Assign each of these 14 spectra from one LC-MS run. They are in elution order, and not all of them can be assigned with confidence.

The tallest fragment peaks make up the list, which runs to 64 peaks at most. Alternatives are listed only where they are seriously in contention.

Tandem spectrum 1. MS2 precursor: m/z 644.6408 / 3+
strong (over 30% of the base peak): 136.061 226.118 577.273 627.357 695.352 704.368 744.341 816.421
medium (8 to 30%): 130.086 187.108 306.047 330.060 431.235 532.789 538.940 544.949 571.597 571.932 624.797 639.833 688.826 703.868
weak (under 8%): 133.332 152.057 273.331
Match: TTPQQGASGPGRS[Phospho]PVGQAR
Assignment confidence: 75%
Other contenders: TTPQQGAS[Phospho]GPGRSPVGQAR [15%]
Organism: Homo sapiens; Measured neutral mass: 1930.901 Da
Labelled peaks (best match): {"816.421": "y17-H3PO4++", "627.357": "y6", "744.341": "y15-NH3++", "577.273": "y17+++", "639.833": "y14-H3PO4++", "688.826": "y14++", "703.868": "y15-H3PO4++", "431.235": "y4", "624.797": "y12++"}

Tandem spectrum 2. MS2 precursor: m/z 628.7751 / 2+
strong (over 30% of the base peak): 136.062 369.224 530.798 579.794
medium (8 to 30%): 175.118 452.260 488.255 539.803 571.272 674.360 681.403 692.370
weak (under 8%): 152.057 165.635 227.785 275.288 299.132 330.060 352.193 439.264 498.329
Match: NS[Phospho]PVTKT[Phospho]PPR
Assignment confidence: 90%
Chemical formula: C47H83N15O21P2; Organism: Homo sapiens; Measured neutral mass: 1255.536 Da; Order taken from the database: N1-S2, P3-T7
Labelled peaks: {"369.224": "y3", "579.794": "prec-H3PO4++", "452.260": "y4-H3PO4", "488.255": "y8++", "681.403": "y6-H3PO4", "175.118": "y1", "439.264": "y8-H3PO4++", "352.193": "y3-NH3"}

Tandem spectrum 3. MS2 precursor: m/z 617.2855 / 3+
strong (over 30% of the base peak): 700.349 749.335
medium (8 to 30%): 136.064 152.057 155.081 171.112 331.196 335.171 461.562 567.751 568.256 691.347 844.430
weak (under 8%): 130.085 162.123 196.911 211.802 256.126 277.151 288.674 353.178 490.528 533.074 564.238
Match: PGPTPSGTNVGSSGRS[Phospho]PSK
Assignment confidence: 40%
Other contenders: PGPTPSGTNVGSS[Phospho]GRSPSK [10%]; PGPTPSGTNVGS[Phospho]SGRSPSK [10%]
Measured neutral mass: 1848.835 Da
Labelled peaks (best match): {"700.349": "y15-H3PO4++", "749.335": "y15++", "155.081": "b2", "844.430": "y9-H3PO4", "335.171": "b4-H2O", "331.196": "y3", "353.178": "b4", "130.085": "y1-NH3"}

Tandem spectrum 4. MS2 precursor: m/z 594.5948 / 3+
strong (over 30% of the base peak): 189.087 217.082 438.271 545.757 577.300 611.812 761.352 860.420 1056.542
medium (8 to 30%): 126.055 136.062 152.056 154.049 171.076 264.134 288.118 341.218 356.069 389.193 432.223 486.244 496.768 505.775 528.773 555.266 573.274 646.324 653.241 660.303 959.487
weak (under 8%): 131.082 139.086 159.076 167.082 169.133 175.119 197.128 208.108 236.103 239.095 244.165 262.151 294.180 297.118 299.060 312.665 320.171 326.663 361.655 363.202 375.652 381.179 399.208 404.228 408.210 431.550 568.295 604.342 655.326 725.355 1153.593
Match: SEASSS[Phospho]PPVVTSSSHSR
Assignment confidence: 95%
Chemical formula: C68H113N22O32P; Organism: Homo sapiens; Measured neutral mass: 1780.763 Da; Order taken from the database: S1-E2, S4-S6
Labelled peaks: {"577.300": "y11++", "217.082": "b2", "761.352": "y7", "189.087": "a2", "860.420": "y8", "1056.542": "y10", "611.812": "y12-H3PO4++", "660.303": "y6", "555.266": "y5-H2O", "959.487": "y9", "528.773": "y10++", "573.274": "y5", "288.118": "b3", "486.244": "y4", "655.326": "y13-H3PO4++", "159.076": "AS internal", "1153.593": "y11", "262.151": "y2", "381.179": "y7++", "169.133": "PV-CO internal", "568.295": "y11-H2O++", "399.208": "y3", "294.180": "PPV internal", "131.082": "AS-CO internal", "175.119": "y1", "197.128": "PV internal"}

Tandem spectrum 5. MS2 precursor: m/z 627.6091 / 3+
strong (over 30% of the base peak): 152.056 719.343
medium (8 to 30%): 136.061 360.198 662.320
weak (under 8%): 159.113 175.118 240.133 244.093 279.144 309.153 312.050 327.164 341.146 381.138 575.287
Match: GDAASS[Phospho]PAPAASVGSSQGGAR
Assignment confidence: 55%
Other contenders: GDAASSPAPAAS[Phospho]VGSSQGGAR [20%]; GDAAS[Phospho]SPAPAASVGSSQGGAR [15%]
Organism: Homo sapiens; Measured neutral mass: 1879.805 Da
Labelled peaks (best match): {"719.343": "y8", "662.320": "y7", "360.198": "y4", "575.287": "y6", "244.093": "b3", "175.118": "y1", "240.133": "APA internal", "327.164": "PAAS internal", "279.144": "y6-H2O++"}

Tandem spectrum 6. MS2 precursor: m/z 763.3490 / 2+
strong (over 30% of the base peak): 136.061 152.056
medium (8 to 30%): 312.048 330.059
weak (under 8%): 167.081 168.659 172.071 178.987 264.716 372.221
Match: NGSTAVAESVAS[Phospho]PQK
Assignment confidence: 40%
Other contenders: NGSTAVAES[Phospho]VASPQK [10%]
Measured neutral mass: 1524.683 Da
Labelled peaks (best match): {"372.221": "y3", "172.071": "b2"}

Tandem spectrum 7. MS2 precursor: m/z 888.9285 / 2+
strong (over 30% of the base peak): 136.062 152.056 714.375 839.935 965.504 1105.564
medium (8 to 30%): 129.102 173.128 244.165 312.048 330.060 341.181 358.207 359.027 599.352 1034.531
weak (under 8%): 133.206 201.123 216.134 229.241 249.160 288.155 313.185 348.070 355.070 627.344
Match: SISASKAS[Phospho]PPGDLQNPK
Assignment confidence: 98%
Chemical formula: C72H122N21O29P; Organism: Homo sapiens; Measured neutral mass: 1775.842 Da; Order taken from the database: S1-I2, A4-S8, P9-G11, L13-Q14, P16-K17
Labelled peaks: {"965.504": "y9", "839.935": "prec-H3PO4++", "714.375": "y6", "1105.564": "y11-H3PO4", "244.165": "y2", "599.352": "y5", "341.181": "b4-H2O", "129.102": "y1-H2O", "358.207": "y3", "173.128": "a2", "1034.531": "y10-H3PO4", "627.344": "b7-H2O", "288.155": "b3", "201.123": "b2", "216.134": "SK internal"}

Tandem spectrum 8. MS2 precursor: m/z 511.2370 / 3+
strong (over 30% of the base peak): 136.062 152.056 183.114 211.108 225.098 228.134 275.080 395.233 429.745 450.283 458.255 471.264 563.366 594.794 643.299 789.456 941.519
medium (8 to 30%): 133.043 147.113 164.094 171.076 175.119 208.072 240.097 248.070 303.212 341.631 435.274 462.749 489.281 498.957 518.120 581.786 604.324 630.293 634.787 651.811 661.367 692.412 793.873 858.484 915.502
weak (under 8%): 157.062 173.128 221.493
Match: LNC[Carbamidomethyl]STS[Phospho]PEIFRK
Assignment confidence: 95%
Chemical formula: C62H103N18O23PS; Organism: Homo sapiens; Measured neutral mass: 1530.689 Da; Order taken from the database: L1-N2, C3-S6
Labelled peaks: {"429.745": "y7-H3PO4++", "789.456": "y6", "563.366": "y4", "395.233": "y6++", "450.283": "y3", "211.108": "b2-NH3", "228.134": "b2", "133.043": "imm(C(cam))", "858.484": "y7-H3PO4", "692.412": "y5", "147.113": "y1", "303.212": "y2"}

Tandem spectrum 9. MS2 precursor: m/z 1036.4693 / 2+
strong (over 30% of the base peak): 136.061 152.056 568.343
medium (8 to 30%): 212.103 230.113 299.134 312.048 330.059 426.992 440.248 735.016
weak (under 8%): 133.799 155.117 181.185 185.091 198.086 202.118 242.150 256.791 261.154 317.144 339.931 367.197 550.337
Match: QTSIQSPSSYGNSS[Phospho]PPLNK
Assignment confidence: 35%
Other contenders: QTSIQS[Phospho]PSSYGNSSPPLNK [10%]
Measured neutral mass: 2070.924 Da
Labelled peaks (best match): {"568.343": "y5", "299.134": "b3-H2O", "230.113": "b2", "212.103": "b2-H2O", "261.154": "y2", "202.118": "a2", "317.144": "b3"}

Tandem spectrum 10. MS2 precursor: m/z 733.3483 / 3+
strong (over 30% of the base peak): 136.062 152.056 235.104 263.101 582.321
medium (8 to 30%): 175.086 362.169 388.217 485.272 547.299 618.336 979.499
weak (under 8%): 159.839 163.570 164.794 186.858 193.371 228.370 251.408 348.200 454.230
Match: DFVAPHLAQPTGSQS[Phospho]PPPGSK
Assignment confidence: 70%
Other contenders: DFVAPHLAQPTGS[Phospho]QSPPPGSK [10%]; DFVAPHLAQPT[Phospho]GSQSPPPGSK [5%]
Organism: Homo sapiens; Measured neutral mass: 2197.023 Da
Labelled peaks (best match): {"582.321": "y6", "235.104": "a2", "263.101": "b2", "979.499": "b9", "388.217": "y4", "485.272": "y5", "547.299": "PHLAQ internal", "362.169": "b3", "348.200": "PHL internal"}

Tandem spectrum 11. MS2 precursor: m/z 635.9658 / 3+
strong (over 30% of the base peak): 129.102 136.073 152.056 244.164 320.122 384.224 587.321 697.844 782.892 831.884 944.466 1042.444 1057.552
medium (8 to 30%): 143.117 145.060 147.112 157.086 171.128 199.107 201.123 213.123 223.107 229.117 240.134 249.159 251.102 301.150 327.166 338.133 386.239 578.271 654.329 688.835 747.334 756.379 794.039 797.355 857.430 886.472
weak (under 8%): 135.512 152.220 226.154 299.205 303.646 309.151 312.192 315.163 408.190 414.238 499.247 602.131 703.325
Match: SGVGLSSYLSTEKDAS[Phospho]PK
Assignment confidence: 99%
Chemical formula: C78H129N20O33P; Organism: Homo sapiens; Measured neutral mass: 1904.876 Da; Order taken from the database: S1-G2, S7-Y8, S10-S16
Labelled peaks: {"697.844": "y13-H3PO4++", "782.892": "b16-H3PO4++", "944.466": "y9-H3PO4", "384.224": "y4-H3PO4", "244.164": "y2", "1042.444": "y9", "1057.552": "y10-H3PO4", "136.073": "imm(Y)", "320.122": "SSY-H2O internal", "129.102": "y1-H2O", "831.884": "y15++", "654.329": "y12-H3PO4++", "857.430": "y8-H3PO4", "578.271": "y10++", "145.060": "b2", "201.123": "LS internal", "386.239": "a5", "223.107": "SY-CO internal", "756.379": "y7-H3PO4", "147.112": "y1", "338.133": "SSY internal", "301.150": "b4", "251.102": "SY internal", "499.247": "y5-H3PO4", "703.325": "y12++", "226.154": "y2-H2O", "315.163": "KDA internal", "414.238": "b5"}

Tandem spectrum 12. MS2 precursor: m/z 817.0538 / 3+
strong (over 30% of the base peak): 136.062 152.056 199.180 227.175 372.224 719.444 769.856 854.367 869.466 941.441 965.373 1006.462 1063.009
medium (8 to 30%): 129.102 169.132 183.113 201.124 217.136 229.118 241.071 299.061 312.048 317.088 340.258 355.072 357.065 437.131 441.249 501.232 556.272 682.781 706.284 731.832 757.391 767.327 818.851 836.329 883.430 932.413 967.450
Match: LIIMDNLGPEQERDTGQS[Phospho]PQK
Assignment confidence: 90%
Chemical formula: C99H166N29O39PS; Organism: Homo sapiens; Measured neutral mass: 2448.140 Da; Order taken from the database: M4-D5, N6-L7, G8-S18, P19-K21
Labelled peaks: {"199.180": "a2", "227.175": "b2", "372.224": "y3", "769.856": "y14-H3PO4++", "1006.462": "y18-H3PO4++", "1063.009": "y19-H3PO4++", "883.430": "b16-NH3++", "932.413": "y16++", "441.249": "y4-H3PO4", "129.102": "y1-H2O", "818.851": "y14++", "706.284": "y6-H2O", "340.258": "b3"}

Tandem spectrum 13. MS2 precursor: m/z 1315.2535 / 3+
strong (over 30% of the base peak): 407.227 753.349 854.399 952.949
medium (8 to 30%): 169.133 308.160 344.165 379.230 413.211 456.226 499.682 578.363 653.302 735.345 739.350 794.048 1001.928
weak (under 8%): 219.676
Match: [Gln->pyro-Glu]-QVPVMQGTGM[Oxidation]QGASIQGGSQPGGFS[Phospho]PGQNQVTPQDHEK
Assignment confidence: 55%
Measured neutral mass: 3942.739 Da
Labelled peaks: {"753.349": "y6", "952.949": "y18-H3PO4++", "407.227": "b4", "854.399": "y7", "1001.928": "y18++", "739.350": "y13++", "413.211": "y3", "456.226": "PVMQ internal", "735.345": "y6-H2O", "653.302": "y11-H2O++", "308.160": "b3", "379.230": "a4"}

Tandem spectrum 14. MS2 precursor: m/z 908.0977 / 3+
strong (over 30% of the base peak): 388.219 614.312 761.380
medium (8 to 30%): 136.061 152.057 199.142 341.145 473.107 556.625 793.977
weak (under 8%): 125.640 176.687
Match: VVGSMPTAGSAGS[Phospho]VPENLNLFPEPGSK
Assignment confidence: 25%
Other contenders: VVGS[Phospho]MPTAGSAGSVPENLNLFPEPGSK [15%]; VVGSMPTAGS[Phospho]AGSVPENLNLFPEPGSK [10%]; VVGSMPT[Phospho]AGSAGSVPENLNLFPEPGSK [5%]
Measured neutral mass: 2721.271 Da
Labelled peaks (best match): {"388.219": "y4", "614.312": "y6", "761.380": "y7", "341.145": "PEN internal", "199.142": "b2"}

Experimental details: Sample source (organism): Homo sapiens. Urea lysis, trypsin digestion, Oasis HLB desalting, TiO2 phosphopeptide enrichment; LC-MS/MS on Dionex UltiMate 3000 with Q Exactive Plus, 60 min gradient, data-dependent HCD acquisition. The sample: material: cancer cell line. Proteolysis was carried out with trypsin. For these measurements the instrument was Q Exactive Plus.